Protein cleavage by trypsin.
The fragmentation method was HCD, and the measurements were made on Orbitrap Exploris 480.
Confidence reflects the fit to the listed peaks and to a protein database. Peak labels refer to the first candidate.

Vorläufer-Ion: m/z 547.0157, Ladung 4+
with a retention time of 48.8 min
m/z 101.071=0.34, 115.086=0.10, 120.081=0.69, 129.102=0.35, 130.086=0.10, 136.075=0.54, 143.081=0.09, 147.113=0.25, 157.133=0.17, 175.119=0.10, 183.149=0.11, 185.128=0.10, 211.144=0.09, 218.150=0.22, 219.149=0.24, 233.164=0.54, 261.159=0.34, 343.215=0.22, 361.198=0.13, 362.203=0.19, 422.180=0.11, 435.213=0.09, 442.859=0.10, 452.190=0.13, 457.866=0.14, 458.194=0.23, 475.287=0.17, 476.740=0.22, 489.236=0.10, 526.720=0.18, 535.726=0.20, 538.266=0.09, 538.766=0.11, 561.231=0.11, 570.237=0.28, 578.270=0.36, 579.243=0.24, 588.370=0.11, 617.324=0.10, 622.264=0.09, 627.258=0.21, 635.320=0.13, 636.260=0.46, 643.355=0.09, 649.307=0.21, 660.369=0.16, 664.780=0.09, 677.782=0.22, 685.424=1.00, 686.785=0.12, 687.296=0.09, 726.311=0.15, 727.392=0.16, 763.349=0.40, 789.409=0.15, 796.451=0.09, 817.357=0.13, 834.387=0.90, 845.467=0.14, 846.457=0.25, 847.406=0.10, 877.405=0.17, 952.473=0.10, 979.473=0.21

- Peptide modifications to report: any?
  No modification to report.

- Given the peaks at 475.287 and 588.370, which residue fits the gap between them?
  The separation is 113.083, consistent with leucine or isoleucine (L/I) at residue mass 113.084.

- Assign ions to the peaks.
  - y1 +K, 147.113
- y3 +NT, 362.203
- y4 +L, 475.287
- y5 +L, 588.370
- y6 +P, 685.424
- y6++, 343.215
- b5, 726.311
- b9++, 535.726
- b10++ +S, 579.243
- b11++ +N, 636.260
- b12++ +T, 686.785
- b12+++, 458.194
- y1-H2O, 129.102
- y1-NH3, 130.086
- y7-NH3, 796.451
- b9-H2O++, 526.720
- b10-H2O++, 570.237
- b11-H2O++, 627.258
- b12-H2O++, 677.782
- Q immonium, 101.071

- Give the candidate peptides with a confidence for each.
  MDRWHGEGTSNTQPLLNTK (high, 99%)
Probable co-eluting peptide: FLANAGVC(cam)SR [z=2] - y1 175.119, b2 261.159, y3 422.180, y5 578.270, y6 649.307, y7 763.349, y8 834.387